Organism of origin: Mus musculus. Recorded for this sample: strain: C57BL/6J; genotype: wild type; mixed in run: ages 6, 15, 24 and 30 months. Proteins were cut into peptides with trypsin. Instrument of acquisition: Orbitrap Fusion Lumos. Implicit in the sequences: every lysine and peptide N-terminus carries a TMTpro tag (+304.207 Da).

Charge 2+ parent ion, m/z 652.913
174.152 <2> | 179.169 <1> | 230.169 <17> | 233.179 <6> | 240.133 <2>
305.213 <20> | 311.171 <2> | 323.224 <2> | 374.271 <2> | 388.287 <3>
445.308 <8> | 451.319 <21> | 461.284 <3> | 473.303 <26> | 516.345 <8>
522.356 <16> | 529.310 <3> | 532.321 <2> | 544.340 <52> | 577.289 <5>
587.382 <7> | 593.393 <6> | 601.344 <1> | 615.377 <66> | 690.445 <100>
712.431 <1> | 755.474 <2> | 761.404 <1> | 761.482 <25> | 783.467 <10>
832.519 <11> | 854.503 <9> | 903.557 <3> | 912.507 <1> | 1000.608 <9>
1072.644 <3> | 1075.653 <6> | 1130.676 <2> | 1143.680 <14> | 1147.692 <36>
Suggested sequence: PAAAPAAK
Reliability: confident
Modifications: only the fixed ones | Calculated monoisotopic mass: 1303.8109 Da | From protein: Titin (Ttn, A2ASS6) | Residues: 9327-9334 | Protein's organism: Mus musculus | Residues whose order the peaks leave open: none
Fragment ions: 451.32 [y1]; 522.36 [y2]; 593.39 [y3]; 690.45 [y4]; 761.48 [y5]; 832.52 [y6]; 903.56 [y7]; 473.30 [b2]; 544.34 [b3]; 615.38 [b4]; 712.43 [b5]; 783.47 [b6]; 854.50 [b7]; 374.27 [a1]; 445.31 [a2]; 516.35 [a3]; 587.38 [a4]; 755.47 [a6]; 240.13 [int AAP]; 311.17 [int AAAP]; 305.21 [cleaved tag]